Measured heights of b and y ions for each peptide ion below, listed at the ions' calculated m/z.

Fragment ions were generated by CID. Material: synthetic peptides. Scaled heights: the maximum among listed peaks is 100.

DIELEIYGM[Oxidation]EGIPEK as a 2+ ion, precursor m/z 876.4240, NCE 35
276.155	1	y2
358.161	2	b3
373.208	78	y3
410.199	1	y7^2
471.245	2	b4
486.292	7	y4
520.242	1	y9^2
543.314	4	y5
600.288	5	b5
641.305	1	y11^2
672.356	4	y6
697.847	1	y12^2
713.372	9	b6
762.369	8	y13^2
818.911	6	y14^2
819.392	5	y7
933.456	2	b8
1039.476	13	y9
1080.492	3	b9
1152.561	5	y10
1209.534	4	b10
1266.556	8	b11
1281.603	3	y11
1379.640	100	b12
1394.687	1	y12
1476.693	1	b13
1523.730	1	y13
1605.735	7	b14

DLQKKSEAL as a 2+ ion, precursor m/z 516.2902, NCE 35
203.139	8	y2
229.118	16	b2
243.140	1	b4^2
274.158	1	y5^2
307.187	1	b5^2
332.182	1	y3
338.205	1	y6^2
350.703	1	b6^2
357.177	7	b3
402.235	27	y7^2
415.224	5	b7^2
419.214	3	y4
450.743	14	b8^2
458.777	100	y8^2
485.272	3	b4
547.309	21	y5
613.367	6	b5
675.404	43	y6
700.399	3	b6
803.462	14	y7
829.441	10	b7
900.479	3	b8
916.546	1	y8

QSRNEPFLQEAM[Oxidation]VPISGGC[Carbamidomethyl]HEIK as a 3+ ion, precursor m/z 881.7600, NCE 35
260.197	1	y2
308.146	1	b5^2
372.179	1	y6^2
372.199	1	b3
389.239	1	y3
430.206	2	b7^2
444.206	3	y8^2
486.242	4	b4
526.298	3	y4
549.274	25	y10^2
550.778	8	b9^2
598.808	11	y11^2
615.284	18	b5
615.299	18	b10^2
650.818	5	b11^2
672.326	4	y12^2
686.329	4	y5
707.844	5	y13^2
712.337	3	b6
724.335	33	b12^2
743.350	5	y6
772.366	3	y14^2
773.870	31	b13^2
800.372	14	y7
822.396	5	b14^2
836.395	7	y15^2
859.406	13	b7
887.404	7	y8
922.454	3	b16^2
966.471	1	y17^2
972.490	9	b8
979.475	2	b18^2
1000.488	5	y9
1014.998	8	y18^2
1059.491	2	b19^2
1079.519	4	y19^2
1097.541	100	y10
1100.548	14	b9
1128.020	2	b20^2
1136.541	1	y20^2
1192.542	8	b21^2
1196.609	9	y11
1214.591	1	y21^2
1229.591	4	b10
1249.084	10	b22^2
1258.107	1	y22^2
1300.628	4	b11
1343.645	4	y12
1414.682	3	y13
1447.663	2	b12
1543.724	1	y14
1546.732	6	b13
1643.785	1	b14
1756.869	1	b15